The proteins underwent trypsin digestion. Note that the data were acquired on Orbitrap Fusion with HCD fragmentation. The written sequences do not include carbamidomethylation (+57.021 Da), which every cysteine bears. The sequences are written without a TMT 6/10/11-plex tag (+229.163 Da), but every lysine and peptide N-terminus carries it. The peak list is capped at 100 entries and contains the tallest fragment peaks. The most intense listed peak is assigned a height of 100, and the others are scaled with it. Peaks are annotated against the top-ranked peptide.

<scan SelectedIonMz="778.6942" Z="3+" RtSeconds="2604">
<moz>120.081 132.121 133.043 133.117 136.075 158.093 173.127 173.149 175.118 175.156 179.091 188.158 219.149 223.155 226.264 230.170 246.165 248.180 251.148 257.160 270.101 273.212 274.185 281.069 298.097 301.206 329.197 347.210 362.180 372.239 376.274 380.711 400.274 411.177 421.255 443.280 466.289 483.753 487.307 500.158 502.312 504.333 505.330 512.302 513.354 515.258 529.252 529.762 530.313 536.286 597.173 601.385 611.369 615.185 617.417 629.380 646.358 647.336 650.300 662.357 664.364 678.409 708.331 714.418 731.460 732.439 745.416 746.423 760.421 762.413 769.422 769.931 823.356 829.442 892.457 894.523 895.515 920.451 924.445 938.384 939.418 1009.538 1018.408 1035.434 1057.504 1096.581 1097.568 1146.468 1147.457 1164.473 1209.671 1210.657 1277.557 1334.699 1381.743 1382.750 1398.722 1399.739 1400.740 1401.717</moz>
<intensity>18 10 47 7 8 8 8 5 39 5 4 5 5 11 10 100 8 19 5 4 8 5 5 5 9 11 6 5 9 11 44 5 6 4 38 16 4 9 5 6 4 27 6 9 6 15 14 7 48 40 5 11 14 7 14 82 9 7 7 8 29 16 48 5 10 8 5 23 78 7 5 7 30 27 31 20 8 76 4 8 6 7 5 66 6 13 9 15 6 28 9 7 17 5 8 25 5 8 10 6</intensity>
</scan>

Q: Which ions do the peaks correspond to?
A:
120.081 → imm(F)
133.043 → imm(C(cam))
158.093 → y1-NH3
175.118 → y1
223.155 → internal HI-CO
230.170 → intact tag
251.148 → internal HI
257.160 → y2-NH3
270.101 → internal CH-CO
273.212 → a1
274.185 → y2
298.097 → internal CH
301.206 → b1
372.239 → b2
411.177 → internal CHI
421.255 → y3
443.280 → b3
500.158 → internal PDDGD
512.302 → b4-H2O
529.252 → b8^2
530.313 → b4
536.286 → y4
601.385 → a5
611.369 → b5-H2O
615.185 → internal PDDGDD
629.380 → b5
708.331 → y6
760.421 → b6
823.356 → y7
892.457 → a7
920.451 → b7
938.384 → y8
1018.408 → y9-NH3
1035.434 → y9
1057.504 → b8
1146.468 → y10-H2O
1147.457 → y10-NH3
1164.473 → y10
1277.557 → y11

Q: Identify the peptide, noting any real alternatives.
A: AAASVMCHIEPDDGDDFVR, very high